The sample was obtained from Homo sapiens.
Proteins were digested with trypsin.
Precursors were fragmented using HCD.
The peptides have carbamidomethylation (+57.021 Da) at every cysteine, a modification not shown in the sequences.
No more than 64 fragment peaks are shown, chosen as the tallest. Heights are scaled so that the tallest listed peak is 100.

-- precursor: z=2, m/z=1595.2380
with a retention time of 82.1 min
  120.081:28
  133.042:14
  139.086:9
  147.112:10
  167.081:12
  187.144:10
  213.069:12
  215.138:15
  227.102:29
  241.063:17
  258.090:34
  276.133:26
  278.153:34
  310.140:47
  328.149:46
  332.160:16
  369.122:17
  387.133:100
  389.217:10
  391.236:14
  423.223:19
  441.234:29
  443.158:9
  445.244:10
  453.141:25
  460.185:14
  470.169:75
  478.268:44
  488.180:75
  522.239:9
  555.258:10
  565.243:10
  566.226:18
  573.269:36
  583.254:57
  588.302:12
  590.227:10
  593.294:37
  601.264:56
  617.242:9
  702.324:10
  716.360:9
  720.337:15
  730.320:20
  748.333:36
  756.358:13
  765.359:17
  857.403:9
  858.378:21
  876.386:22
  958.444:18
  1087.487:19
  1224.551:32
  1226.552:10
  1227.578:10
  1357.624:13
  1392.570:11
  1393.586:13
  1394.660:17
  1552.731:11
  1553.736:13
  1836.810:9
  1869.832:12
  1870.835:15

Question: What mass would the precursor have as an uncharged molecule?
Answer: Taking the proton mass 1.00728 off the m/z and then multiplying by 2 gives 3188.461 Da.

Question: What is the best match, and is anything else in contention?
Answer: CPETLFQPSFIGMESAGIHETTYN[+0.9840]SIMK (99%)

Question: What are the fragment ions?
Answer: imm F = 120.081; a1 = 133.042; y1 = 147.112; internal TL-CO = 187.144; internal TL = 215.138; internal PE = 227.102; b2 = 258.090; internal FQ = 276.133; y2 = 278.153; internal PET-H2O = 310.140; internal PET = 328.149; internal PSF = 332.160; b3-H2O = 369.122; b3 = 387.133; internal LFQ = 389.217; y3 = 391.236; internal PETL = 441.234; internal PSFI = 445.244; a4 = 460.185; b4-H2O = 470.169; y4 = 478.268; b4 = 488.180; a5 = 573.269; b5-H2O = 583.254; internal PETLF = 588.302; y5 = 593.294; b5 = 601.264; internal PETLFQ = 716.360; a6 = 720.337; b6-H2O = 730.320; b6 = 748.333; y6 = 756.358; y7 = 857.403; b7-H2O = 858.378; b7 = 876.386; y8 = 958.444; y9 = 1087.487; y10 = 1224.551; y12 = 1394.660; y14 = 1552.731; y14 isotope = 1553.736; y17 = 1869.832; y17 isotope = 1870.835

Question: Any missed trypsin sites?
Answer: Zero missed sites.